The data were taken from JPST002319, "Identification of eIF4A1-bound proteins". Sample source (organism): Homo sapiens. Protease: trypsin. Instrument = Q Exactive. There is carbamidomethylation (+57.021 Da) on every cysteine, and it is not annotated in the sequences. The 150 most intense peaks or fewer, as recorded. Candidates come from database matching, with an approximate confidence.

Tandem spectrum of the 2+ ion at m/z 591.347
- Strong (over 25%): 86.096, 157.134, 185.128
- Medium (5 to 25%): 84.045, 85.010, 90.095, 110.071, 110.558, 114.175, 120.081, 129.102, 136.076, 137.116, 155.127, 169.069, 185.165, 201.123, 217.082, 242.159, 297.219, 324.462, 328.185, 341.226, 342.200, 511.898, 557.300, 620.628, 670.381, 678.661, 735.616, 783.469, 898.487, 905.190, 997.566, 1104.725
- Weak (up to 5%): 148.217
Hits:
1. ALVDILSEVSK[Label:13C(6)15N(2)] (almost certain, 99%)
Mods: a heavy SILAC label on K11; Monoisotopic mass: 1180.6795 Da; Backbone bonds with an ion: 8 of 10; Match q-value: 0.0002
Annotation:
- 84.045: E-H2O immonium
- 86.096: L/I immonium
- 137.116: y1-H2O
- 155.127: y1
- 157.134: a2
- 185.128: b2
- 201.123: internal LS
- 217.082: internal SE
- 242.159: y2
- 328.185: internal LVD
- 341.226: y3
- 342.200: internal DIL
- 557.300: y5
- 670.381: y6
- 783.469: y7
- 898.487: y8
- 997.566: y9